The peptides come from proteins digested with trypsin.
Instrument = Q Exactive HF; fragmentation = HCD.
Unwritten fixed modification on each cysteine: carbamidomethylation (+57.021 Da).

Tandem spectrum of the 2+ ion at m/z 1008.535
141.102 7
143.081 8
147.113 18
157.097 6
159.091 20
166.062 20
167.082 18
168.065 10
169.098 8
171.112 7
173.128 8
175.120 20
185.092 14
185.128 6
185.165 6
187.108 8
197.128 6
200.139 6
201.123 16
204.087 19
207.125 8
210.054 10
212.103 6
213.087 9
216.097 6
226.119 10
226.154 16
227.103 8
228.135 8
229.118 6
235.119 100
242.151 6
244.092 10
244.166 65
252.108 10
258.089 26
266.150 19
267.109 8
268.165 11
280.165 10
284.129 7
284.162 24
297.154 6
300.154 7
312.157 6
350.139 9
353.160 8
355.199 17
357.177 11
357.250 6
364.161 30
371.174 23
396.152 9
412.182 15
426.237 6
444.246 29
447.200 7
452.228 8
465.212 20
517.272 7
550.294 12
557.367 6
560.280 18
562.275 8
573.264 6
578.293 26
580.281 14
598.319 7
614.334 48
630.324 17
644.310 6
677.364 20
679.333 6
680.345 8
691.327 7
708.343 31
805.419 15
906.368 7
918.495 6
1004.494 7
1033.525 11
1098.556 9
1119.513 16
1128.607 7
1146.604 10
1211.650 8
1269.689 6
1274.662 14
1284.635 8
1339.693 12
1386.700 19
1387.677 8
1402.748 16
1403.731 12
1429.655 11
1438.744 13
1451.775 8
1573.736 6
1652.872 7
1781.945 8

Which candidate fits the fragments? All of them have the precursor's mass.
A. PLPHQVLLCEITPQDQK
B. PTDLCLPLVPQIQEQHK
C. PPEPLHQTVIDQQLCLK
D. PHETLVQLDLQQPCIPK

The answer is PHETLVQLDLQQPCIPK, option D.

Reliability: near certain
Peak annotations:
y1: 147.113
a2: 207.125
y2-H2O: 226.154
b2: 235.119
y2: 244.166
int(QLD): 357.177
y3: 357.250
b3: 364.161
int(PCI): 371.174
b4-H2O: 447.200
b4: 465.212
y4: 517.272
a5: 550.294
b5-H2O: 560.280
b5: 578.293
y5: 614.334
b6: 677.364
b7: 805.419
b8: 918.495
b9: 1033.525
y9: 1098.556
b10-H2O: 1128.607
b10: 1146.604
y10: 1211.650
b11: 1274.662
y11: 1339.693
b12: 1402.748
y12: 1438.744
y14: 1652.872
y15: 1781.945